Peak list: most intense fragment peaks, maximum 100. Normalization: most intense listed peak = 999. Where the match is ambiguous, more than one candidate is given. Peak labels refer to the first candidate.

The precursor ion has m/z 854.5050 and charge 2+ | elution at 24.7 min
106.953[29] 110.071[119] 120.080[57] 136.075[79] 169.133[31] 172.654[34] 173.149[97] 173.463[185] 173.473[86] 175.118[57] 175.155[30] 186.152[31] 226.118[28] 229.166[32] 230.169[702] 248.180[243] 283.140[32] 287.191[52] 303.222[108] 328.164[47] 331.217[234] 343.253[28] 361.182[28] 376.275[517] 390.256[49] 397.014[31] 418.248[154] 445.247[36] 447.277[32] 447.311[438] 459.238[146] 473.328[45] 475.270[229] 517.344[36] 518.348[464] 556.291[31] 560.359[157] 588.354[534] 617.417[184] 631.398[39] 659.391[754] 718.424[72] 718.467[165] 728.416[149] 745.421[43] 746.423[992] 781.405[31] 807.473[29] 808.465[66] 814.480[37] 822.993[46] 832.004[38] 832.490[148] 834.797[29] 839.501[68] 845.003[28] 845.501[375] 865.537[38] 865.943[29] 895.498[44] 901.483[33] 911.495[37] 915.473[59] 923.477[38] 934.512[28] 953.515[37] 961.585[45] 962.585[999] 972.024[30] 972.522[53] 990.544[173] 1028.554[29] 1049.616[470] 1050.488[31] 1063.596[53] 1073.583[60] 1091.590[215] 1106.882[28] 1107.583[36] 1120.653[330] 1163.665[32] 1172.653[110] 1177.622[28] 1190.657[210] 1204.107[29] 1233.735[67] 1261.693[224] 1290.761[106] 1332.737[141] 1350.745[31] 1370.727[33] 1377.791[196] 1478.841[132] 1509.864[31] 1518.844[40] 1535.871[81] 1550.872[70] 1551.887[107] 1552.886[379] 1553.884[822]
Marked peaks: [(120.080, "imm(F)"), (230.169, "whole tag"), (303.222, "a1"), (331.217, "b1"), (376.275, "y1"), (390.256, "a2"), (418.248, "b2"), (447.277, "a3"), (447.311, "y2"), (475.270, "b3"), (518.348, "y3"), (560.359, "a4"), (588.354, "b4"), (617.417, "y4"), (631.398, "a5"), (659.391, "b5"), (718.424, "a6"), (718.467, "y5"), (728.416, "b6-H2O"), (746.423, "b6"), (845.501, "parent-H2O++"), (865.537, "y6"), (962.585, "y7"), (990.544, "b8"), (1049.616, "y8"), (1063.596, "a9"), (1073.583, "b9-H2O"), (1091.590, "b9"), (1120.653, "y9"), (1172.653, "b10-H2O"), (1190.657, "b10"), (1233.735, "y10"), (1261.693, "b11"), (1290.761, "y11"), (1332.737, "b12"), (1377.791, "y12")]
Proposed peptide: [+229.1629]-TSGLASPFTVAAK[+229.1629] - confident
Modified residues: a TMT 6/10/11-plex tag on the N-terminus and a TMT 6/10/11-plex tag on K13
Elemental formula: C72[13C]8H132N16[15N]2O22
Error: -1.1 ppm
Share of listed intensity explained: 68%
Cleavages seen: 12 of 12
Species: Chaetomium thermophilum
Precursor neutral mass: 1706.995 Da

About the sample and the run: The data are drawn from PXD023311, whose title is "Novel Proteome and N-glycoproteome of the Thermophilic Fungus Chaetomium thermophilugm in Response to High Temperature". The biological material was derived from Thermochaetoides thermophila. Digestion: trypsin. Instrument: Q Exactive Plus; fragmentation: HCD.